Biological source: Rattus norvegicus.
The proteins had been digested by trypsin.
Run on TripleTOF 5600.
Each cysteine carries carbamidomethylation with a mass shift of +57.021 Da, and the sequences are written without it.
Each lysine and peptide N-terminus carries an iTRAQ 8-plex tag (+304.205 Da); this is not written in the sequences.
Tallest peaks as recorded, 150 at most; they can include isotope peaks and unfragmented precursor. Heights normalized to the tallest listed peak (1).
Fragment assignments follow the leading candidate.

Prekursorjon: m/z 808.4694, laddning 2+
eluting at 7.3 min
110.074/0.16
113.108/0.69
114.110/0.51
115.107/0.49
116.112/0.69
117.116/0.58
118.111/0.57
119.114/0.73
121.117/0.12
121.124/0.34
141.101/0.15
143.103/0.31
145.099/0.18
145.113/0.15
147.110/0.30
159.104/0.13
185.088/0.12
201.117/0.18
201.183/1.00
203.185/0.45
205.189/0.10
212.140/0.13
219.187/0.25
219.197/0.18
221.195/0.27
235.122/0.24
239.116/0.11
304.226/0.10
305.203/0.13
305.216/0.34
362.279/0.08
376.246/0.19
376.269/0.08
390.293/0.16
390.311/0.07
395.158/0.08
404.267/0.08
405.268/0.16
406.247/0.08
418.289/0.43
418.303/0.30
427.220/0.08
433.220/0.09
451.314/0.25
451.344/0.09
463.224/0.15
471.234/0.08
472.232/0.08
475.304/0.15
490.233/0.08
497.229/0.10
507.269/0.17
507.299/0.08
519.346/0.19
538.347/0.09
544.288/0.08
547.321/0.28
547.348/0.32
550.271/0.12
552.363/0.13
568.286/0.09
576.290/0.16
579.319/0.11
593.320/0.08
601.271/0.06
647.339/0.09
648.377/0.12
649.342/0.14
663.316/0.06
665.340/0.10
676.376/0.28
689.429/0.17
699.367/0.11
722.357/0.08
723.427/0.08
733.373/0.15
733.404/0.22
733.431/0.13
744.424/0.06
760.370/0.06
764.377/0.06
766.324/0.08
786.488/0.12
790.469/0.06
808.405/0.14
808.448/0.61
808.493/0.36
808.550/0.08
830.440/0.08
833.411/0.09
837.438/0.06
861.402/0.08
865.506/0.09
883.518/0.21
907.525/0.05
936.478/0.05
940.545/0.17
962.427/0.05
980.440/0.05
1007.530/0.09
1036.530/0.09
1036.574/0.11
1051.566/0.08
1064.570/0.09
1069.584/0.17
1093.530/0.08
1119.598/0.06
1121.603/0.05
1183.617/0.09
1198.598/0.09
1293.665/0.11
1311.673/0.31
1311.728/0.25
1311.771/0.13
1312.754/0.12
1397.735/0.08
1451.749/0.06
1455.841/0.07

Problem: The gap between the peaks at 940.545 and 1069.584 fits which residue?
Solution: Measured gap 129.039 versus residue mass 129.043: a match to glutamate (E).

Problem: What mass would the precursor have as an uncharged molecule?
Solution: 1614.924 Da; that is (m/z − 1.00728) times 2.

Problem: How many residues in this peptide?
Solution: Length: 9 residues.

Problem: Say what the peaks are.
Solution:
y1 +K	451.314
y2 +T	552.363
y3 +H	689.429
y4 +P	786.488
y5 +P	883.518
y6 +G	940.545
y7 +E	1069.584
b1 +L	418.303
b2 +E	547.348
b3 +E	676.376
b4 +G	733.404
b5 +P	830.440
b7 +PH	1064.570
y5-18	865.506
y7-18	1051.566
a1	390.293
a2	519.346
a3	648.377
int(PPHT)	433.220
H immonium	110.074
tag reporter	113.108
tag reporter	114.110
tag reporter	115.107
tag reporter	116.112
tag reporter	117.116
tag reporter	118.111
tag reporter	119.114
tag reporter	121.117

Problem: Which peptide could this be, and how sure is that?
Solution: LEEGPPHTK
Match confidence: secure, 99%
Alternatives: -

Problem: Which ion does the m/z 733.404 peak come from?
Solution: Peak m/z 733.404 -> b4: the first 4 residues (LEEG), charge 1+.

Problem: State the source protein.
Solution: Solute carrier family 12 member 4 (Slc12a4, Q63632), residues 680 to 688; the same sequence is also encoded elsewhere (other genes: 2).